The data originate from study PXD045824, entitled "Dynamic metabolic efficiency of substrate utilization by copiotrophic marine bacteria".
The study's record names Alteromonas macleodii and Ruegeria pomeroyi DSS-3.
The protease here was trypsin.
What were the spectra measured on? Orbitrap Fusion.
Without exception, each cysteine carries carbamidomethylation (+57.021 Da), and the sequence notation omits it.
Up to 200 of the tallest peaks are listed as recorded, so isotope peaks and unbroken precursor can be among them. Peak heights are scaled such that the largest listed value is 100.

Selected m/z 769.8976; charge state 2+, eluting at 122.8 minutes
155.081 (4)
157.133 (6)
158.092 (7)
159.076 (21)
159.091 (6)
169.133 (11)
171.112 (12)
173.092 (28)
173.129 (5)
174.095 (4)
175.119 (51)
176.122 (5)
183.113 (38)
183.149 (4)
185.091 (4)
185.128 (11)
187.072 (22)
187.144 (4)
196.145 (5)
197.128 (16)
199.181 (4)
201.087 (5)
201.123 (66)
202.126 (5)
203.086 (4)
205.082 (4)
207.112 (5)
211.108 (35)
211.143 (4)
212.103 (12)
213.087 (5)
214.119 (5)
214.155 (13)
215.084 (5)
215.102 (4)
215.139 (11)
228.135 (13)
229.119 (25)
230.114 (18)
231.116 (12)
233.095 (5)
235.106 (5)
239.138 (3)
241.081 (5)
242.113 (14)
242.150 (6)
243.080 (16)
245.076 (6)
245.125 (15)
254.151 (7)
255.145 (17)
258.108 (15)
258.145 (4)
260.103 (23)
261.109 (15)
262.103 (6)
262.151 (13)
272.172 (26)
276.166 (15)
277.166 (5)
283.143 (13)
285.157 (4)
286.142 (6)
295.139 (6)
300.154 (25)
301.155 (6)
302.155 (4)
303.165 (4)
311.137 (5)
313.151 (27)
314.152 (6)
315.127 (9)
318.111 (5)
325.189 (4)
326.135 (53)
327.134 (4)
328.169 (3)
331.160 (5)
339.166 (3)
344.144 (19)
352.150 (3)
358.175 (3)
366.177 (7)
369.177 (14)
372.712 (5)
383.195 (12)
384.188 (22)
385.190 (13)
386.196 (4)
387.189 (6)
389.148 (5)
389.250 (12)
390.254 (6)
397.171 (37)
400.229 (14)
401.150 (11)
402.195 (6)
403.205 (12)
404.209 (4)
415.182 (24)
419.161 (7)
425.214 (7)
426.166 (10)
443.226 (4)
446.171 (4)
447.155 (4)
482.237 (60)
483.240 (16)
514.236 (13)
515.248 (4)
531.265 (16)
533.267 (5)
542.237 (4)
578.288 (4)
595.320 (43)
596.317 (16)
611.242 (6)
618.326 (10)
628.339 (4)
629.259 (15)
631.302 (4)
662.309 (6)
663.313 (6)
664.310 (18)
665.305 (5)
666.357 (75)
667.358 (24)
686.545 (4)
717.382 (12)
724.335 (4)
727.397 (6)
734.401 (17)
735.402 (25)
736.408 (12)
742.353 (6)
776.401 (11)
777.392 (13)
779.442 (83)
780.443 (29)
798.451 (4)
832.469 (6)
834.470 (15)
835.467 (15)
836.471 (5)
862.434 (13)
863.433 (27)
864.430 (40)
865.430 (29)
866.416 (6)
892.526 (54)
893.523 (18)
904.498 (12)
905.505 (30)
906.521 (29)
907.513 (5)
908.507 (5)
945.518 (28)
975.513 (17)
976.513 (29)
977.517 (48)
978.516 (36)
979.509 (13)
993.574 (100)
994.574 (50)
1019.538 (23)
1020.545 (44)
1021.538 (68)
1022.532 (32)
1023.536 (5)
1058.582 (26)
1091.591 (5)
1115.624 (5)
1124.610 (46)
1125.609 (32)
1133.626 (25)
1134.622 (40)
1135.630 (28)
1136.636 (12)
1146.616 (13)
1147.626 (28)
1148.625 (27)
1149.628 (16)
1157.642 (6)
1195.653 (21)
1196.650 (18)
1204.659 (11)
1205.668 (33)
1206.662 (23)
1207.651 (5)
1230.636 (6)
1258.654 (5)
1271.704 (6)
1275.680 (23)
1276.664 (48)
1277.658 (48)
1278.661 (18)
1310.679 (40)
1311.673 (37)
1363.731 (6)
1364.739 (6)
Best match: EVDAMTLLALGYSR (confidence 0.99)
Mods: none
Elemental formula: C67H111N17O22S
Precursor error: -0.2 ppm
Matched intensity: 36%
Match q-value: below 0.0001
Protein: Autoinducer-binding transcriptional regulator LuxR (luxR-1, Q5LXF5)
Species: Ruegeria pomeroyi
Order not shown by the fragments: E1-V2
What each peak is:
y1-NH3: 158.092
y1: 175.119
y1 iso1: 176.122
a2: 201.123
a2 iso1: 202.126
b2-H2O: 211.108
b2: 229.119
ALG internal: 242.150
y2-NH3: 245.125
y2: 262.151
VDA internal: 286.142
DAM internal: 318.111
b3-H2O: 326.135
b3: 344.144
a4: 387.189
b4-H2O: 397.171
b4: 415.182
DAMT internal: 419.161
y3: 425.214
y4: 482.237
y4 iso1: 483.240
y5-NH3: 578.288
y5: 595.320
b6-H2O: 629.259
y6: 666.357
y6 iso1: 667.358
y7: 779.442
y7 iso1: 780.443
y8: 892.526
y8 iso1: 893.523
y9: 993.574
y9 iso1: 994.574
y10: 1124.610
y10 iso1: 1125.609
y11: 1195.653
y11 iso1: 1196.650
y12: 1310.679
y12 iso1: 1311.673
Probably mixed in: FYDAVFAVLDQPR, 2+, precursor 770.89. Ions: y2 272.172, b2 311.137, y3 400.229, b3 426.166, y5 628.339, y7 798.451, y8 945.518, y10 1115.624